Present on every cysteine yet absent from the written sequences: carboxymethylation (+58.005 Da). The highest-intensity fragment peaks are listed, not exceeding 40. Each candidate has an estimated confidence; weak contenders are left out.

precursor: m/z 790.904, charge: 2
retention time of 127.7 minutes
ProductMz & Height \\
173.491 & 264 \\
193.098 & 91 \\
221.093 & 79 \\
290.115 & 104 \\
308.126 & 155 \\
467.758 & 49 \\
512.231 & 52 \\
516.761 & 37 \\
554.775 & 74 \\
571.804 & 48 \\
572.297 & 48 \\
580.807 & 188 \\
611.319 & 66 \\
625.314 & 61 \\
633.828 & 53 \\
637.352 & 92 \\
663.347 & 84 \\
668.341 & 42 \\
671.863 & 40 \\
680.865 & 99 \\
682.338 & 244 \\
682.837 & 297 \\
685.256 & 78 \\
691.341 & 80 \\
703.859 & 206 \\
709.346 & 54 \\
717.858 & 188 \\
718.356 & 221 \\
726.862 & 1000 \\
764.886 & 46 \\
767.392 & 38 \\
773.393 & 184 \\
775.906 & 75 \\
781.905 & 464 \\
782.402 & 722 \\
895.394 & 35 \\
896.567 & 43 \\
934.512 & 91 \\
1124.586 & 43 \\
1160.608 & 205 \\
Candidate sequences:
* GYSLPEPIQLLNAK + a calcium ion in place of two protons (+37.947 Da) (site open) (tentative, 40%)
Precursor neutral mass: 1579.793 Da
Assigned peaks: a2 = 193.098, b2 = 221.093, b3-H2O = 290.115, b3 = 308.126, y10-H2O 2+ = 571.804, y10-NH3 2+ = 572.297, y10 2+ = 580.807, y11 2+ = 637.352, y12-H2O 2+ = 671.863, y12 2+ = 680.865, b6 = 685.256, precursor-H2O 2+ = 781.905, precursor-NH3 2+ = 782.402, b8 = 895.394, y8 = 896.567, y10 = 1160.608

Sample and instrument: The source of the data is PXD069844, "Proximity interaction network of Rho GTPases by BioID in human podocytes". Sample: Homo sapiens. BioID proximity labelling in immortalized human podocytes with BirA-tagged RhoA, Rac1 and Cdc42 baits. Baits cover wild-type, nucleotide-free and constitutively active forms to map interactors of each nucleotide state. The sample: material: immortalized podocytes, streptavidin pulldown; treatment: BioID bait Rac1; genotype: wild type. The protease used was trypsin. Run on Orbitrap Fusion.